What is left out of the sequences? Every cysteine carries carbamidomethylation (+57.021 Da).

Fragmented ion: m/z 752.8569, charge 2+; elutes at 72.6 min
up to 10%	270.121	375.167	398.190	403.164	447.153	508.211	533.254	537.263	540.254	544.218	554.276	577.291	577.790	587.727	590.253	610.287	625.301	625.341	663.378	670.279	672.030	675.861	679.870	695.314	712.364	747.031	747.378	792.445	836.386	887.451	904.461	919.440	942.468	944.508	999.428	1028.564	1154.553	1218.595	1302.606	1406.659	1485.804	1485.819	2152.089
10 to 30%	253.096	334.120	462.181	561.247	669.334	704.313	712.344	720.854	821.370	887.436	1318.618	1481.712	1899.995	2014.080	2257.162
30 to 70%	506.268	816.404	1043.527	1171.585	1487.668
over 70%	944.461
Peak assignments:
- y4+, 506.268
- y5+ +Y, 669.334
- y6+ +F, 816.404
- y7+ +A, 887.436
- y8+ +G, 944.461
- y9+ +V, 1043.527
- y10+ +Q, 1171.585
- y11+ +M(+15.99), 1318.618
- b2+ +WM(+15.99), 334.120
- b3+ +Q, 462.181
- b4+ +V, 561.247
- b7+ +GAF, 836.386
- b8+ +Y, 999.428
- y10-NH3+, 1154.553
- y10-H2O++, 577.291
- y10-NH3++, 577.790
- b2-CH4SO+, 270.121
- b4-NH3+, 544.218
- a4+, 533.254
- parent-CH4SO++, 720.854
- internal M(+15.99)QV, 375.167
Leading candidate: WM(+15.99)QVGAFYPFSR 99%
PTMs: oxidation on M2
Chemical formula: C72H97N17O17S
Error: +1.6 ppm
Explained intensity: 58%
Bonds covered: 8 of 11
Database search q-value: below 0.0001
Observed mass: 1503.699 Da
Stretches of unproven order: P9-R12

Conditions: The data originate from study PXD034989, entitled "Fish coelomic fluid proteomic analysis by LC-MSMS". The study characterises the proteome of rainbow trout coelomic fluid and looks for proteins that explain why salmonid eggs stay viable after ovulation. Coelomic fluid from three salmonid species was compared with ovarian fluid from non-salmonid fishes. Rainbow trout coelomic fluid was also fractionated by gel filtration and anion exchange, and the fractions that preserved egg viability were analysed. The proteins were cleaved with trypsin. Data acquired on timsTOF Pro.